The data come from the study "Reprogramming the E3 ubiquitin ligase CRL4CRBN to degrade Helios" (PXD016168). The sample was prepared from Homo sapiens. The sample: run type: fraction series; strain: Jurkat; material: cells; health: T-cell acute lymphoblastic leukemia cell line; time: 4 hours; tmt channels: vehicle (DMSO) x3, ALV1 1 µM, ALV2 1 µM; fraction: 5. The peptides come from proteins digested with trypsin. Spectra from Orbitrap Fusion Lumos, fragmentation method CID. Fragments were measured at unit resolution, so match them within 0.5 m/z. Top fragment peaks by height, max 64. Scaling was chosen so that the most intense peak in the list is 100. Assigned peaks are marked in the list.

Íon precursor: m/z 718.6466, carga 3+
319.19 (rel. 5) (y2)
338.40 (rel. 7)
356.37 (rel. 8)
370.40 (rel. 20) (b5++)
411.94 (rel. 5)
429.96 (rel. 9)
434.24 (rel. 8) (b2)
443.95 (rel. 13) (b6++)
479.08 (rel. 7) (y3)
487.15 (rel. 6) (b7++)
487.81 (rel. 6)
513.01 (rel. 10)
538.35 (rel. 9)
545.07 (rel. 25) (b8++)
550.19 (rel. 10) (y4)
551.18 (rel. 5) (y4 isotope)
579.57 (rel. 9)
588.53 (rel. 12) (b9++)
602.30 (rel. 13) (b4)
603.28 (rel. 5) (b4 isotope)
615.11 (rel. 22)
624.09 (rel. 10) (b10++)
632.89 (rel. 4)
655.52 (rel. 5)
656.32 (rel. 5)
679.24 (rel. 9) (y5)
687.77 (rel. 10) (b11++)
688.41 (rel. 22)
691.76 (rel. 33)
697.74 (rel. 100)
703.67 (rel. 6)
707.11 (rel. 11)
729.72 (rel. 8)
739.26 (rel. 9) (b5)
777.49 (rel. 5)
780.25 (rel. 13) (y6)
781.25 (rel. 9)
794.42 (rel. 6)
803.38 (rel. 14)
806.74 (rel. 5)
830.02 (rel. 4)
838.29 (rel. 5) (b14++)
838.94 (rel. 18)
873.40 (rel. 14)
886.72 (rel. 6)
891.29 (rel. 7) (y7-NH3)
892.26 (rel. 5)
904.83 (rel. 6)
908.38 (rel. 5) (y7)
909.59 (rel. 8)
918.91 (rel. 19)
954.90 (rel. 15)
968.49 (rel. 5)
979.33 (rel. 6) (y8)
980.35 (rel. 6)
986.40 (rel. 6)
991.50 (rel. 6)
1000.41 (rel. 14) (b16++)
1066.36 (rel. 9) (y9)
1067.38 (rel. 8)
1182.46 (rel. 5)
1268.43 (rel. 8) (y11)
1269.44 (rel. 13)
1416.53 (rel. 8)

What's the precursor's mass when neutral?
Taking the proton mass 1.00728 off the m/z and then multiplying by 3 gives 2152.918 Da.

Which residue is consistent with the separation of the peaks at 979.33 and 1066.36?
The spacing of 87.03 matches serine (S), whose residue mass is 87.03.

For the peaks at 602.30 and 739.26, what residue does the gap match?
The separation is 136.96, consistent with histidine (H) at residue mass 137.06.

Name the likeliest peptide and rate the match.
(tmt)-GM(ox)PAHFSDSAQTEAC(cam)YH (99%)

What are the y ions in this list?
y2, y3, y4, y5, y6, y7, y8, y9 and y11.

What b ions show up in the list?
b2, b4, b5, b6, b7, b8, b9, b10, b11, b14 and b16.